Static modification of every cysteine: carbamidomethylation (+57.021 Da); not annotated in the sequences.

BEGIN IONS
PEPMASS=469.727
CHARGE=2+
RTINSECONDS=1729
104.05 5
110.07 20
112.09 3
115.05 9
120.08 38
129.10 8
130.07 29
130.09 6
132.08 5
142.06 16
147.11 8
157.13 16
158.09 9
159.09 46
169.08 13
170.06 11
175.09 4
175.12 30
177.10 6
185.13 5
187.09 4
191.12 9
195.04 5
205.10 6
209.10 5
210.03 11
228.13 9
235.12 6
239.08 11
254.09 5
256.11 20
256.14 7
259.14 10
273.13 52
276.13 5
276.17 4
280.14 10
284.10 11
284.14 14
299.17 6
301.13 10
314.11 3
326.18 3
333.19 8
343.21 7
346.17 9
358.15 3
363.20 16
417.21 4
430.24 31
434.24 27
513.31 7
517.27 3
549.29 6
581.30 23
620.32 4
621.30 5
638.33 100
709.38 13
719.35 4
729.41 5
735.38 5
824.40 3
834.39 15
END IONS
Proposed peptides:
1) NWGFASTR (confidence 0.99)
PTMs: none
Matched intensity: 52%
Protein: Fibrocystin-L (PKHD1L1, Q86WI1)
Residues: 1312-1319
Taxon: Homo sapiens
Fragment matches: y6+ at 638.33, a2+ at 273.13, Imm-W at 159.09, Imm-F at 120.08, y1+ at 175.12, y4+ at 434.24, y5+ at 581.30, y3+ at 363.20, b2-NH3+ at 284.10, y2-NH3+ at 259.14, b2+ at 301.13, y1-NH3+ at 158.09, y3-NH3+ at 346.17, GF internal at 205.10, GF-CO internal at 177.10, GFA internal at 276.13, y6-NH3+ at 621.30, y6-H2O+ at 620.32, y4-NH3+ at 417.21, y2+ at 276.17, b3+ at 358.15, y7+ at 824.40, Imm-R-NH3 at 112.09

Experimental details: The sample derives from Homo sapiens. Protein digestion was performed with trypsin. Ion dissociation was performed by HCD.